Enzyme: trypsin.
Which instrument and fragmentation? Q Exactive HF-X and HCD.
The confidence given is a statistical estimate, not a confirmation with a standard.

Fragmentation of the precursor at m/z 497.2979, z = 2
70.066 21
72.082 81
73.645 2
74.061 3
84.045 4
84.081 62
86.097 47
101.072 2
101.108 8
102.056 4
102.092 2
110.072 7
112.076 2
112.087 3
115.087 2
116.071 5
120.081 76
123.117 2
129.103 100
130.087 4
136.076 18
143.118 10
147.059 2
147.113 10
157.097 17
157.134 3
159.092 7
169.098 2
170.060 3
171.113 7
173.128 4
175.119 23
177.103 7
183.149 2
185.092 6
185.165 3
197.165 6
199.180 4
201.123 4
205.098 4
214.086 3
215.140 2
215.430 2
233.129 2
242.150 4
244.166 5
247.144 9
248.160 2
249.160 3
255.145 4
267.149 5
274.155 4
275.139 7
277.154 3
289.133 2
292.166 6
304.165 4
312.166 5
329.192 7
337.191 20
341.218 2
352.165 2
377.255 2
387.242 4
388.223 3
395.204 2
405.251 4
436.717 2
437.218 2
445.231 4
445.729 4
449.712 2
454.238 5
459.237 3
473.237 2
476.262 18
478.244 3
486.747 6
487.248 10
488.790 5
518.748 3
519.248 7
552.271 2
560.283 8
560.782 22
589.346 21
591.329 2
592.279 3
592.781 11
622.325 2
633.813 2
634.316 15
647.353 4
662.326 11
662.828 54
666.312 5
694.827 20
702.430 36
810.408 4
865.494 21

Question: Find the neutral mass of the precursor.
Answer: 992.581 Da, i.e. (m/z − 1.00728) × 2.

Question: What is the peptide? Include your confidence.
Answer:
1. KYIIFGPR, probability 99%

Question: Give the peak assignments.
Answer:
y1: 175.119
y3: 329.192
y4: 476.262
y5: 589.346
y6: 702.430
y7: 865.494
b2: 292.166
b3: 405.251
y2-NH3: 255.145
y3-NH3: 312.166
y4-NH3: 459.237
b2-H2O: 274.155
b2-NH3: 275.139
b3-H2O: 387.242
b3-NH3: 388.223
a1: 101.108
a3: 377.255
parent-NH3++: 488.790
immonium P: 70.066
immonium K-NH3: 84.081
immonium L/I: 86.097
immonium R-NH3: 112.087
immonium F: 120.081
immonium Y: 136.076

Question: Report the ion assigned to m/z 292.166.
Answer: The peak at m/z 292.166 is b2: the first 2 residues (KY), charge 1+.

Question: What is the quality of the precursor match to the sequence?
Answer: Calc. m/z 497.2976, error +0.5 ppm.